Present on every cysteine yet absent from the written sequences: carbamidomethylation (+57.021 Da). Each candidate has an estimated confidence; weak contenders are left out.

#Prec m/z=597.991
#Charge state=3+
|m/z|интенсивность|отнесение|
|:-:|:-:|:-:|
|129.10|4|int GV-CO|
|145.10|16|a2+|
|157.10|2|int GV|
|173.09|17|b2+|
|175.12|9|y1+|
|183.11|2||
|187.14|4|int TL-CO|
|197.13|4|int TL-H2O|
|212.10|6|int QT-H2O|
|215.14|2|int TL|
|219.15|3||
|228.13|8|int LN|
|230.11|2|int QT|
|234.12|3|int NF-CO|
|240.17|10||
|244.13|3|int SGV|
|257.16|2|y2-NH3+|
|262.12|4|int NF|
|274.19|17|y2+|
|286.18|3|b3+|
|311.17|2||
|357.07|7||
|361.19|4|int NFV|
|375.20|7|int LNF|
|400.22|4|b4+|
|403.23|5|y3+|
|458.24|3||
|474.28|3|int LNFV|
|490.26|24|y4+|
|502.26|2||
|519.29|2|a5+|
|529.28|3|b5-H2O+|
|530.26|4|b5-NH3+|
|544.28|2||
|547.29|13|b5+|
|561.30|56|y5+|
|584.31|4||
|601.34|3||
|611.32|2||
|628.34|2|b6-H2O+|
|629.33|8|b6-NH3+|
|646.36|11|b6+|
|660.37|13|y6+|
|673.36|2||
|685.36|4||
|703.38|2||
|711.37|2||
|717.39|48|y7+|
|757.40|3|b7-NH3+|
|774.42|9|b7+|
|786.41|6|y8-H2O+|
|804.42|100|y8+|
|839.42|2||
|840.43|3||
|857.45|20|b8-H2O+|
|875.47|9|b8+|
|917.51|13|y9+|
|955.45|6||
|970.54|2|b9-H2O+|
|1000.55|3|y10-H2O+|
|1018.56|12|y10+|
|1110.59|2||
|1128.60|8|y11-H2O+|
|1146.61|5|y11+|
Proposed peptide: TALNFVQTLSGVASEVR [99%]
Monoisotopic mass: 1790.9527 Da | Bond coverage: 15 of 16 | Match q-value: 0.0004 | Neutral mass: 1790.951 Da | Residues the ladder does not order: T1-A2

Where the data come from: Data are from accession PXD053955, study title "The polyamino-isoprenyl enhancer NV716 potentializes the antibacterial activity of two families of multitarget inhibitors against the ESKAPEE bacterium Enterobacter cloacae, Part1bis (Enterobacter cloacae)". Organism: Enterobacter cloacae. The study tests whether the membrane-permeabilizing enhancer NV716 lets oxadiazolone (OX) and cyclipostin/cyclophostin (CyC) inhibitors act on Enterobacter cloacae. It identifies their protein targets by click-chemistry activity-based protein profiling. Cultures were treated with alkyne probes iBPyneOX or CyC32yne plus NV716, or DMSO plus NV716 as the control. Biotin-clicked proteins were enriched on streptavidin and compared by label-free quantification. Experimental condition: strain: ATCC 23355; material: cell lysate; extract: streptavidin enrichment of click-labelled proteins. The protease here was trypsin. Measured on Q Exactive Plus. The peak lists were processed by MaxQuant, which moves fragments of known charge to their 1+ m/z.